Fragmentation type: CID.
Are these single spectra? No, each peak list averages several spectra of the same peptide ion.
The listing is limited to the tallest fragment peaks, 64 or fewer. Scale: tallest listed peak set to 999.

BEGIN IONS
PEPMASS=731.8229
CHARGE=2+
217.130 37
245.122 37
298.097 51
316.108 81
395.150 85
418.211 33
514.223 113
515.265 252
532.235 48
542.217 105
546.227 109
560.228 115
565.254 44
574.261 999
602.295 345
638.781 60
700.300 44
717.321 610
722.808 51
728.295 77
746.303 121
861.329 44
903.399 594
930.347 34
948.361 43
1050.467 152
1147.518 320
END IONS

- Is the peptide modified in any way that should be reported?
  None to report.

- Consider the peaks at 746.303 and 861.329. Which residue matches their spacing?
  The residue mass of aspartate (D) is 115.027, which matches the gap of 115.026.

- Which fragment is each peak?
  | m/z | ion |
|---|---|
| 217.130 | PF-CO internal |
| 245.122 | PF internal |
| 298.097 | b3-H2O |
| 316.108 | b3 |
| 395.150 | b4-H2O |
| 418.211 | y3 |
| 515.265 | y4 |
| 532.235 | a5 |
| 542.217 | b5-H2O |
| 546.227 | PFWD internal |
| 560.228 | b5 |
| 565.254 | y9-H2O++ |
| 574.261 | y9++ |
| 602.295 | y5 |
| 638.781 | y10++ |
| 700.300 | y6-NH3 |
| 717.321 | y6 |
| 722.808 | precursor-H2O++ |
| 728.295 | b6-H2O |
| 746.303 | b6 |
| 861.329 | b7 |
| 903.399 | y7 |
| 930.347 | b8-H2O |
| 948.361 | b8 |
| 1050.467 | y8 |
| 1147.518 | y9 |

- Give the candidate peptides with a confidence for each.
  EGEPFWDSPWGR
Probability: 99%
Not ruled out: n/a